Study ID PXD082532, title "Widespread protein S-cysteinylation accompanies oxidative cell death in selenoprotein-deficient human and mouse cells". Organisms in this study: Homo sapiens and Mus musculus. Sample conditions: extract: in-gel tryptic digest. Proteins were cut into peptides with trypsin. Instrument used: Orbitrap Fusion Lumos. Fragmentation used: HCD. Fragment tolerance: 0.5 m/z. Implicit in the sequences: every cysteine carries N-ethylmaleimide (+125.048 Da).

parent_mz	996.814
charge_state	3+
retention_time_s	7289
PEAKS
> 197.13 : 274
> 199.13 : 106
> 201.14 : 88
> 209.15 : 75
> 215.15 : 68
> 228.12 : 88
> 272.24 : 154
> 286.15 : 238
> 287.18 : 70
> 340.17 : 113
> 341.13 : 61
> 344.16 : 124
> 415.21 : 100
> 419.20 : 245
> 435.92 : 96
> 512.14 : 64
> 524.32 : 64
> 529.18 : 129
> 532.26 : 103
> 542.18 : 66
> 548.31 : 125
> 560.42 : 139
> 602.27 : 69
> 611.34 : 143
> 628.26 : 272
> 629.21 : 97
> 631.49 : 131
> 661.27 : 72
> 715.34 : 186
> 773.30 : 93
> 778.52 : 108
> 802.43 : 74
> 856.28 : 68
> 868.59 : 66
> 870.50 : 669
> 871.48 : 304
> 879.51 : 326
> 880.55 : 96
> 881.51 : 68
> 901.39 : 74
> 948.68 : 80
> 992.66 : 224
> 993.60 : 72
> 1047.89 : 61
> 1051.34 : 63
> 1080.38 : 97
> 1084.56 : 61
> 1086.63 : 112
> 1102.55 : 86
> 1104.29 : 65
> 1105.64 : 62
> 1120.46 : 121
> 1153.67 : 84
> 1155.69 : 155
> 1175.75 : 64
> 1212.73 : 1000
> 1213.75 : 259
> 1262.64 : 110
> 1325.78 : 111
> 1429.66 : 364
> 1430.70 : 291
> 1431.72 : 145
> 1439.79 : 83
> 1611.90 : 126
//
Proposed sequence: (ac)-TAAENVCYTLINVPMDSEPPSEISLK [90%]
Modifications: acetylation on the N-terminus; Chemical formula: C130H206N30O46S2; Explained intensity: 39%; Bond coverage: 11 of 25; Order not fixed by the main ion series: T1-A2, Y8-T9, L10-V13, P14-D16, S17-E18, P20-K26
Explained peaks: 773.30 = y7, 870.50 = y8, 435.92 = y8^2, 1086.63 = y10, 1429.66 = y13, 715.34 = y13^2, 215.15 = b2, 286.15 = b3, 415.21 = b4, 529.18 = b5, 628.26 = b6, 856.28 = b7, 1120.46 = b9, 197.13 = b2-H2O, 512.14 = b5-NH3, 611.34 = b6-NH3, 629.21 = b6 M+1, 871.48 = y8 M+1, 1430.70 = y13 M+1